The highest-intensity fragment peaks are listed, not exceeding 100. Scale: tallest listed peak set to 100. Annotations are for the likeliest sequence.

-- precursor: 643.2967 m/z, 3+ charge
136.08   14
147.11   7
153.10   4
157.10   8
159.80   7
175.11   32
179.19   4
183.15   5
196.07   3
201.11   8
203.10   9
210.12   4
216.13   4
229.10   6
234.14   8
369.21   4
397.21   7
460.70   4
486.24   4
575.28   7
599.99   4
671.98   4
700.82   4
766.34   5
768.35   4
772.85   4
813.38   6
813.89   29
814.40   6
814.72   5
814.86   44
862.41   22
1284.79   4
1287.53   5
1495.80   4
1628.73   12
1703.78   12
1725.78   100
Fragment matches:
- y1 +K, 147.11
- y2 +S, 234.14
- y12^2+, 700.82
- y13^2+ +M, 766.34
- y14 +P, 1628.73
- y14^2+, 814.86
- y15 +P, 1725.78
- b2 +TT, 203.10
- b4 +PP, 397.21
- y2-H2O, 216.13
- a2, 175.11
- a4, 369.21
- PM-CO internal, 201.11
- PM internal, 229.10
- immonium Y, 136.08
Likeliest peptide: TTPPMLDSDGSFFLYSK plus a sodium ion in place of a proton (+21.982 Da), site not determined, weak, 40%
Measured neutral mass: 1926.868 Da

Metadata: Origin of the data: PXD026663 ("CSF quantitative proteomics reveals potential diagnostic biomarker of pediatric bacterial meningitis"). Species: Homo sapiens. Conditions of this sample: material: cerebrospinal fluid. Peptides were produced with trypsin as the protease. Recorded on Q Exactive. The peak lists were processed by MaxQuant, which moves fragments of known charge to their 1+ m/z.